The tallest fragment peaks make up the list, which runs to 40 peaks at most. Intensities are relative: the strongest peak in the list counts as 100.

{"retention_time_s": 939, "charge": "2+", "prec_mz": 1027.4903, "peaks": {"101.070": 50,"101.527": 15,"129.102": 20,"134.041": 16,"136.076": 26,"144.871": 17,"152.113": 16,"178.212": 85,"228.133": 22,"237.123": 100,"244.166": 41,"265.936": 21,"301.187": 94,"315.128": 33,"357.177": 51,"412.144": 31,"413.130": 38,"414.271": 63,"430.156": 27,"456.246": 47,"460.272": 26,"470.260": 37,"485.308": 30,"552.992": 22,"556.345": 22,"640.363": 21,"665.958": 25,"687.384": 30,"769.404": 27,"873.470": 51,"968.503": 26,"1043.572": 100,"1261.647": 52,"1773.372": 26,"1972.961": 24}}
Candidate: TYQGEDVSMGIWMAAIGPK (confidence 99%)
Calculated monoisotopic mass: 2052.9649 Da; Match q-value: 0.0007; Measured neutral mass: 2052.966 Da; Residues whose order the peaks leave open: T1-V7, S8-M9, G10-I11, P18-K19
Peak labels: 244.166 [y2], 301.187 [y3], 414.271 [y4], 485.308 [y5], 556.345 [y6], 687.384 [y7], 873.470 [y8], 1043.572 [y10], 1261.647 [y12], 129.102 [y1-H2O], 237.123 [a2], 315.128 [int QGE], 430.156 [int QGED], 101.070 [imm Q], 136.076 [imm Y]

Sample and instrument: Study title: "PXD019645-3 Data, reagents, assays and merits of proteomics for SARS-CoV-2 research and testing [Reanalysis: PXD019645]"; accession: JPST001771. Conditions of this sample: material: cells. Digestion of the proteins employed trypsin. The peptides were measured on Orbitrap Fusion Lumos.